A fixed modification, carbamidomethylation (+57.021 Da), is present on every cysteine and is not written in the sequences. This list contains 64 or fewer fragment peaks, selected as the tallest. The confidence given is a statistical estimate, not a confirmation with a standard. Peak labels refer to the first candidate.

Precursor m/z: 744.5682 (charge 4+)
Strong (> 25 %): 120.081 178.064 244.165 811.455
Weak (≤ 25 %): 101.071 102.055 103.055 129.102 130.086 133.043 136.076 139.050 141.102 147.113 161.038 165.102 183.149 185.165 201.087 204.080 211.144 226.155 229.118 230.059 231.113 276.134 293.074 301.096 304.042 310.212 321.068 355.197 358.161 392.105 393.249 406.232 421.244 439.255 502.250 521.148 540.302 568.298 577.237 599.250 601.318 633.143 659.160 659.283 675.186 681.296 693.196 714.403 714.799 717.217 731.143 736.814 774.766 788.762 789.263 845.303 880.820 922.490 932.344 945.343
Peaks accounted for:
120.081 Imm-F
244.165 y2
811.455 y7
133.043 a1
321.068 b2
101.071 Imm-Q
211.144 int(PL)
183.149 int(PL-CO)
355.197 y3-H2O
601.318 y5
392.105 b3
693.196 b6
568.298 int(PLVEE)
102.055 Imm-E
226.155 y2-H2O
129.102 y1-H2O
147.113 y1
502.250 y4
714.403 y6
310.212 int(PLV)
136.076 Imm-Y
201.087 int(AE)
439.255 int(PLVE)
406.232 y7++
229.118 int(VE)
276.134 int(FQ)
922.490 y8-NH3
675.186 b6-H2O
521.148 b4
358.161 int(VEE)
130.086 y1-NH3
293.074 a2
Peptide call: CCAEGDPPACYGTVLAEFQPLVEEPK + a calcium ion in place of two protons (+37.947 Da) (site open) (low)

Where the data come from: Origin (species): Rattus norvegicus. The peptides come from proteins digested with trypsin.